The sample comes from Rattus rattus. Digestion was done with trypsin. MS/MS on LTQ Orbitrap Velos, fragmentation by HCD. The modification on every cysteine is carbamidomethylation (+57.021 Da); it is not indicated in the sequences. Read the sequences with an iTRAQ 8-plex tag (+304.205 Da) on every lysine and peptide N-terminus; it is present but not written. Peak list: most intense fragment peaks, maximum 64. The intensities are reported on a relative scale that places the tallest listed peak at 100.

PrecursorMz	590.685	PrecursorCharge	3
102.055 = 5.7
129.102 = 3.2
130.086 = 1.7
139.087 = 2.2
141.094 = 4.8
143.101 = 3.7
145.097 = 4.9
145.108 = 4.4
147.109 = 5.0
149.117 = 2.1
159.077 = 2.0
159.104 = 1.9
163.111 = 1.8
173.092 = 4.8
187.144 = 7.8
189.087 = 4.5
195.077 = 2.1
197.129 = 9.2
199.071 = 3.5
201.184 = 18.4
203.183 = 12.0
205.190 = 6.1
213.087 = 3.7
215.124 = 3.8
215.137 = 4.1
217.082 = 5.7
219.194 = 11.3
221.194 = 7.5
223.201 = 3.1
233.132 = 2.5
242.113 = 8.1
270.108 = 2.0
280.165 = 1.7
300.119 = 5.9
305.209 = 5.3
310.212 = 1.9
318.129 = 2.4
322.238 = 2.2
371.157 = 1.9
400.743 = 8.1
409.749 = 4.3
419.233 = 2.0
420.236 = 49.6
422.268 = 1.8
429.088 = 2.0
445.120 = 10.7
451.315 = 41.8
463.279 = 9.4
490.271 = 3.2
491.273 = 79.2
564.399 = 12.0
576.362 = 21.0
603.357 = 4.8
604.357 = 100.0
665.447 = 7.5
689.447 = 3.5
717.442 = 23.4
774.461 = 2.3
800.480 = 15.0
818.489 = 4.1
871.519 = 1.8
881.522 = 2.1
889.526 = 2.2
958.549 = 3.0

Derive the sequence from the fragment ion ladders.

The precursor's neutral mass is 1769.033 Da, given m/z 590.685 and charge 3+.

y ladder (C-terminus first), start = water + proton (19.018):
y1 451.315: +432.297 = K(+304.21)
y2 564.399: +113.084 = L/I
y3 665.447: +101.048 = T
y5 881.522: +216.075 = a gap consistent with D + T, or E + S
Mass difference, last y ion to MH+: 888.52 = unidentified residues

b fragments, read from the N-terminus, starting with one proton (1.007):
b1 420.236: +419.229 = D with the terminal +304.21
b2 491.273: +71.037 = A
b3 604.357: +113.084 = L/I
b4 717.442: +113.085 = L/I
b5 818.489: +101.047 = T
b6 889.526: +71.037 = A

Partial sequence: DALLTA(216.075 Da)TLK. Mass does not tell L from I, so L stands for either.

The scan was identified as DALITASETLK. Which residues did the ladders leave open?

216.075: SE, 216.075 by calculation
Whole peptide: calculated 1769.040 Da, measured 1769.033.

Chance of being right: 0.99
Fragment ions:
m/z 451.32: y1
m/z 564.40: y2
m/z 665.45: y3
m/z 881.52: y5
m/z 420.24: b1
m/z 491.27: b2
m/z 604.36: b3
m/z 717.44: b4
m/z 818.49: b5
m/z 889.53: b6
m/z 800.48: b5-18
m/z 871.52: b6-18
m/z 958.55: b7-18
m/z 463.28: a2
m/z 576.36: a3
m/z 689.45: a4
m/z 145.10: internal TA-28
m/z 159.08: internal AS
m/z 173.09: internal TA
m/z 187.14: internal IT-28
m/z 189.09: internal SE-28
m/z 197.13: internal IT-18
m/z 199.07: internal SE-18
m/z 215.14: internal IT
m/z 217.08: internal SE
m/z 300.12: internal SET-18
m/z 318.13: internal SET
m/z 102.06: E immonium
m/z 305.21: tag ion